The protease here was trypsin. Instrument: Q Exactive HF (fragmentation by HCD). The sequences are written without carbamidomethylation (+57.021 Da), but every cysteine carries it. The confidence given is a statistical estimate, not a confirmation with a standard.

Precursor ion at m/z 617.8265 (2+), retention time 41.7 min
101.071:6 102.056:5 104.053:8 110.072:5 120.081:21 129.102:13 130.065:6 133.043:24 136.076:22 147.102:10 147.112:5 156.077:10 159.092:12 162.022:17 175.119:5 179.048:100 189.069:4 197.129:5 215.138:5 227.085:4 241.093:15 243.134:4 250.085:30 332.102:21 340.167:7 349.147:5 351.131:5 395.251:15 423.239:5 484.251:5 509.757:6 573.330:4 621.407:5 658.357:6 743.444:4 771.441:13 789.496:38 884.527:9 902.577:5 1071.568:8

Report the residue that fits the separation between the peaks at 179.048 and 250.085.
Here the gap is 71.037, a match for alanine (A) with its residue mass of 71.037.

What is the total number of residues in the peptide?
11 residues in total.

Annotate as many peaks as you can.
y1 179.048; y2 250.085; y3 351.131; b6 658.357; b7 771.441; b8 884.527; a7 743.444; E immonium 102.056; M immonium 104.053; C(cam) immonium 133.043

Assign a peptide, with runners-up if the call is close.
- KVIGMELITAC	90%

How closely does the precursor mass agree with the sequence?
The theoretical m/z is 617.8303, which gives an error of -6.2 ppm.